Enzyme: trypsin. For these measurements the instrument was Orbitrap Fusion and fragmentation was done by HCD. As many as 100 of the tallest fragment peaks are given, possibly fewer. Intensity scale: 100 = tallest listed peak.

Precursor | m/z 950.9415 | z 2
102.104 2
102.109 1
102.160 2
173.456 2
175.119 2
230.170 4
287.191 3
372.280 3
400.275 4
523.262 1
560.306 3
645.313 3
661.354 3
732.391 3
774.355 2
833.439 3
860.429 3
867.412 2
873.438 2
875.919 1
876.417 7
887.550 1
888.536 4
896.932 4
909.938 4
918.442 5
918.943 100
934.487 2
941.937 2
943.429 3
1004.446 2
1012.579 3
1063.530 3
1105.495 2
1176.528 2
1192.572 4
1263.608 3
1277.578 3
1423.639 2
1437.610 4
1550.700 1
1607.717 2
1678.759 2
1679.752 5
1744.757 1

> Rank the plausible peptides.
(+229.16)-GIC(+57.02)TATTEEAC(+57.02)M(+15.99)VGR
Estimated probability: 0.99

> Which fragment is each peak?
y1 at 175.119, b1 at 287.191, b2 at 400.275, b3 at 560.306, b4 at 661.354, b5 at 732.391, b6 at 833.439, b7 at 934.487, b8 at 1063.530, b9 at 1192.572, b10 at 1263.608, b11 at 1423.639, y6-CH4SO at 645.313, y7-CH4SO at 774.355, y9-CH4SO at 1004.446, y10-CH4SO at 1105.495, y11-CH4SO at 1176.528, y12-CH4SO at 1277.578, y13-CH4SO at 1437.610, y14-CH4SO at 1550.700, a2 at 372.280, p-CH4SO^2+ at 918.943, p-H2O^2+ at 941.937, intact tag at 230.170

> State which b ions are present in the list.
b1, b2, b3, b4, b5, b6, b7, b8, b9, b10 and b11.